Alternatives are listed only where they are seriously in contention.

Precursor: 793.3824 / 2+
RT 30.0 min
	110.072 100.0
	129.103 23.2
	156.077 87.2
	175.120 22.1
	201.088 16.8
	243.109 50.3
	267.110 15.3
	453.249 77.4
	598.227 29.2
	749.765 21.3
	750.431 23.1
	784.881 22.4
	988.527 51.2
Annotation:
- imm H, 110.072
- y(1), 156.077
- b(2), 201.088
- y(2), 243.109
- internal-EH, 267.110
- y(4), 453.249
- b(5), 598.227
- y(8), 988.527
Suggested sequence: EAMEHPYFKPLSH - 0.90
Theoretical neutral mass: 1584.7395 Da
Backbone bonds with an ion: 5 of 12
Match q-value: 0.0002
Species: Dictyostelium discoideum
Precursor neutral mass: 1584.750 Da

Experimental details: Species of origin: Dictyostelium discoideum. Digestion protease: trypsin. These are HCD spectra acquired on Q Exactive.